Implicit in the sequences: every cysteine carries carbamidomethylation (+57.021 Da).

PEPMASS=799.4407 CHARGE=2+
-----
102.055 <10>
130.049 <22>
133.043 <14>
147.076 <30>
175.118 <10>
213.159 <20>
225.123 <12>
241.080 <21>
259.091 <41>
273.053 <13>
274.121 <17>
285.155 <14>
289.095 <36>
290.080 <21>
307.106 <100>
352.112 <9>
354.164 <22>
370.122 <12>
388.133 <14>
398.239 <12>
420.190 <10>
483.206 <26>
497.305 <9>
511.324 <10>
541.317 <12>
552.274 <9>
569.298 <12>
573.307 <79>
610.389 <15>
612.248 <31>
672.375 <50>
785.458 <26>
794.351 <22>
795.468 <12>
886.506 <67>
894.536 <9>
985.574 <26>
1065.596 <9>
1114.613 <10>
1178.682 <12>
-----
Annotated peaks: {"y_1": 147.076, "y_2": 307.106, "y_3": 420.190, "b_2": 213.159, "b_5": 511.324, "b_6": 610.389, "b_9": 795.468, "b_10": 894.536, "b_12": 1065.596, "b_13": 1178.682, "y_1-NH3": 130.049, "y_2-H2O": 289.095, "y_2-NH3": 290.080, "int. QGV": 285.155, "int. IQGV": 398.239, "imm(C(cam))": 133.043}
Interpretation: VLIQGVAGGVGNLLCQ, probability 99%
Calculated monoisotopic mass: 1596.8658 Da; Precursor error: +0.7 ppm; Intensity explained: 38%; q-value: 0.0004; Observed mass: 1596.867 Da; Termini: one end was not made by the enzyme

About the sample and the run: Derived from Actinia fragacea. Recorded for this sample: extract: SDT buffer protein extract, trypsin digest. The digesting enzyme was trypsin. MS used: Q Exactive HF.